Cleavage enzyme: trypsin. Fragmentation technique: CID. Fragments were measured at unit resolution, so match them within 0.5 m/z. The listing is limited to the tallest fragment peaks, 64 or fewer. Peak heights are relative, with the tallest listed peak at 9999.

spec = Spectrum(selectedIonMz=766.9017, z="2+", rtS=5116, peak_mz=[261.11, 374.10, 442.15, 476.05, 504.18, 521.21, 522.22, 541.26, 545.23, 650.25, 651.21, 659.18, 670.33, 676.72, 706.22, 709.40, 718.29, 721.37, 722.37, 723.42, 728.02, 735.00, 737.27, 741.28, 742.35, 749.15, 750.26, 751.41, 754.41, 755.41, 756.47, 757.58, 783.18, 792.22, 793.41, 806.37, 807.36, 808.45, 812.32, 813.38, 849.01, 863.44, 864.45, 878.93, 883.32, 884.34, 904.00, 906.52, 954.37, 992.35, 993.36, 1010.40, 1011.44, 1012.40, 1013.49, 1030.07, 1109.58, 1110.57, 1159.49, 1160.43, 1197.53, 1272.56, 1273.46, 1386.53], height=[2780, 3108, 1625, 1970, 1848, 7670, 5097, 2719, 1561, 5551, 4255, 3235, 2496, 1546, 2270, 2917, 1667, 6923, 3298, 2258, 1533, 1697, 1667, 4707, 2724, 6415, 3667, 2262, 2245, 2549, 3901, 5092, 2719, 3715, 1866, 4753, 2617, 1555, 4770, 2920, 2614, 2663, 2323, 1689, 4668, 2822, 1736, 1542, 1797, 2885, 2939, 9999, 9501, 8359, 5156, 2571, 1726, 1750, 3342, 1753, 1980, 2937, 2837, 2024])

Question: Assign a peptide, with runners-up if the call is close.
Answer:
- GLEAAVEAAAEFLNK (confidence 99%)

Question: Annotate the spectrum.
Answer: y2 at 261.11; y3 at 374.10; y4 at 521.21; y5 at 650.25; y6 at 721.37; y7 at 792.22; y8 at 863.44; y9 at 992.35; b5 at 442.15; b6 at 541.26; b7 at 670.33; b8 at 741.28; b9 at 812.32; b10 at 883.32; b12 at 1159.49; b13 at 1272.56; b14 at 1386.53; y4-17 at 504.18; precursor-18^2 at 757.58; y6 13C at 722.37; b8 13C at 742.35; y7 13C at 793.41; b9 13C at 813.38; b10 13C at 884.34; b12 13C at 1160.43; b13 13C at 1273.46

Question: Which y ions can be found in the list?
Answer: y2, y3, y4, y5, y6, y7, y8 and y9.

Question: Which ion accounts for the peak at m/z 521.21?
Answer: m/z 521.21 is y4: the last 4 residues (FLNK), charge 1+.

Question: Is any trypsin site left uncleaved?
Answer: No missed cleavages.

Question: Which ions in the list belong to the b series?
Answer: b5, b6, b7, b8, b9, b10, b12, b13 and b14.